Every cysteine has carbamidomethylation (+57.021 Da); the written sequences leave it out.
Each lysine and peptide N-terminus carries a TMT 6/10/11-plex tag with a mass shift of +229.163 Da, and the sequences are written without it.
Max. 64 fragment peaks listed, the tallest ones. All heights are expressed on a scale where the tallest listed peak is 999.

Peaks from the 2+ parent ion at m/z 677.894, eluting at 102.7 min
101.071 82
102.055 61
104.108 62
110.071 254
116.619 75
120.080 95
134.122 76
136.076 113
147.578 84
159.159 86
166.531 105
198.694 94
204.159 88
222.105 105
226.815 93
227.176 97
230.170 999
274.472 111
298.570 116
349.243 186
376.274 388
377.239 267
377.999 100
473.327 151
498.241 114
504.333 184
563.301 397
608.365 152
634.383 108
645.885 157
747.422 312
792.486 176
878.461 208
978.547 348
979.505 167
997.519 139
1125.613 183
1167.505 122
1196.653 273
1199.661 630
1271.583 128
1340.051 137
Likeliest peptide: FGELAMTK
Confidence: near certain
Runners-up: none
Modifications: only the fixed ones; Monoisotopic mass: 1353.7732 Da; Share of listed intensity explained: 48%; Source protein: enoyl-CoA hydratase (HADHA, A0ABI7XMS2); Position in protein: 327-334
Marked peaks:
m/z 376.27: y(1)
m/z 608.37: y(3)
m/z 792.49: y(5)
m/z 978.55: y(7)
m/z 377.24: b(1)
m/z 563.30: b(3)
m/z 747.42: b(5)
m/z 878.46: b(6)
m/z 979.51: b(7)
m/z 349.24: a(1)
m/z 102.06: Imm-E
m/z 120.08: Imm-F
m/z 230.17: tag ion

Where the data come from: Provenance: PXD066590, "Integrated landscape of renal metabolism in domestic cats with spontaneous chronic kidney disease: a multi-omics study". The sample originates from Felis catus. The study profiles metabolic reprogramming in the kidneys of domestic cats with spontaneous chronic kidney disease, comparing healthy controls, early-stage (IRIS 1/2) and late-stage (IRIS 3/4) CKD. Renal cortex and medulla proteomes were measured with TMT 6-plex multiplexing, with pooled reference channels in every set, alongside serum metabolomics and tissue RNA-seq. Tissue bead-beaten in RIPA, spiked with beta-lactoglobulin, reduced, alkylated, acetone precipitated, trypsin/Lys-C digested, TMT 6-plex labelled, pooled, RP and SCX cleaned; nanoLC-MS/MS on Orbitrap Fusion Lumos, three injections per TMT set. The peptides come from proteins digested with trypsin. The measurements were made on Orbitrap Fusion Lumos.